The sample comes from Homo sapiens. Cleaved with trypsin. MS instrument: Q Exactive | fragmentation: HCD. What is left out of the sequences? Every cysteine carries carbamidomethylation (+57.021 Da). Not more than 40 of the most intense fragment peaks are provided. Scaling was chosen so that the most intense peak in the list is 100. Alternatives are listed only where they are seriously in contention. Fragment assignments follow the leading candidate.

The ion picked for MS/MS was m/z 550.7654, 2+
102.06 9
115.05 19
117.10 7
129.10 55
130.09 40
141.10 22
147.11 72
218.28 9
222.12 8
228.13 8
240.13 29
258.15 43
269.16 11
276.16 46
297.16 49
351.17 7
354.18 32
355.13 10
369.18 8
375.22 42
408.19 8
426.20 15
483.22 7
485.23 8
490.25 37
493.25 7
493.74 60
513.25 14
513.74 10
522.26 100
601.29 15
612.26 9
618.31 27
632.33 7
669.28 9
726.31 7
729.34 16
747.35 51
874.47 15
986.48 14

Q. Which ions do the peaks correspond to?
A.
147.11  y1
129.10  y1-H2O
747.35  y6
276.16  y2
258.15  y2-H2O
375.22  y3
130.09  y1-NH3
490.25  y4
354.18  b2
618.31  y5
729.34  y6-H2O
601.29  y5-NH3
102.06  imm(E)
726.31  b5
483.22  b3

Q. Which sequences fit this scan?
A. [Gln->pyro-Glu]-QK[GG]EQDVEK (prob. 0.99)